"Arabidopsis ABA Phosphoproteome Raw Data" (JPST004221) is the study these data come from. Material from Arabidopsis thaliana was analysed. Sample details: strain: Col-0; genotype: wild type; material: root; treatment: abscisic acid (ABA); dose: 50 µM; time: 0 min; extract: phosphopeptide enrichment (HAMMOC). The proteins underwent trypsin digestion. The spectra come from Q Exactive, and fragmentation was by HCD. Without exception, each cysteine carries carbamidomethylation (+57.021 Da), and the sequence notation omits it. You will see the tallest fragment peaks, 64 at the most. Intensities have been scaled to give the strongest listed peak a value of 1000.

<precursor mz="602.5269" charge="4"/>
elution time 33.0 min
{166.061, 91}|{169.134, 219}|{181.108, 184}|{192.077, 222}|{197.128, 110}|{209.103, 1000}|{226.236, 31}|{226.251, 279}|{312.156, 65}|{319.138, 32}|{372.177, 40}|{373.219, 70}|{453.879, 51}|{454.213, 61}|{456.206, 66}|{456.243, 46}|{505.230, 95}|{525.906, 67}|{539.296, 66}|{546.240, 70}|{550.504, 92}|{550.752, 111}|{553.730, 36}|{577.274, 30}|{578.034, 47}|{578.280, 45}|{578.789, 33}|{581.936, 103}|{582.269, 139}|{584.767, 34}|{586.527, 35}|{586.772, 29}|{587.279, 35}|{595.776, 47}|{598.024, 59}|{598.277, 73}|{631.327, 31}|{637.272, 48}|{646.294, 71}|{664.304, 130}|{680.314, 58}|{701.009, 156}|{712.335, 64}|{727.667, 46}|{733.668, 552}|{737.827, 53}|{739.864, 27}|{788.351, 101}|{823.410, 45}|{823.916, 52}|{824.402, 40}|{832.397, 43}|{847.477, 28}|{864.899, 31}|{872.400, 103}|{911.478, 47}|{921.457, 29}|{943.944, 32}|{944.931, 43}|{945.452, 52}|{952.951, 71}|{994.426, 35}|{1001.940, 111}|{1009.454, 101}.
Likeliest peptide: AHPVDGSPATDGGHVPM(+15.99)KPS(+79.97)PTR
Confidence in the match: high
Monoisotopic mass: 2406.0788 Da
Explained intensity: 77%
Bonds covered: 11 of 22
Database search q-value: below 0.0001
Annotated peaks: internal-PV-CO (169.134); a2 (181.108); internal-PV (197.128); b2 (209.103); internal-PVD (312.156); y5^2 (319.138); b8-H2O^2 (372.177); y3 (373.219); y12^3 (453.879); y12^3 13C (454.213); internal-PVDGS (456.206); y8-H3PO4^2 (456.243); y8^2 (505.230); y14^3 (525.906); y5-H3PO4 (539.296); y21^4 (550.504); y21^4 13C (550.752); b6 (577.274); prec-H3PO4^4 (578.034); prec-H3PO4^4 13C (578.280); y16^3 (581.936); y16^3 13C (582.269); y22^4 (584.767); prec-CH4SO^4 (586.527); prec-H2O^4 (598.024); prec-NH3^4 (598.277); y12-H3PO4^2 (631.327); y5 (637.272); b7-H2O (646.294); b7 (664.304); y12^2 (680.314); y21^3 (733.668); y13^2 (737.827); y14^2 (788.351); y16-H3PO4^2 (823.410); y16-H3PO4^2 13C (823.916); b9 (832.397); y16^2 (872.400); y8-H3PO4 (911.478); y8-CH4SO (945.452); y19-H3PO4^2 (952.951); y19^2 (1001.940); y8 (1009.454)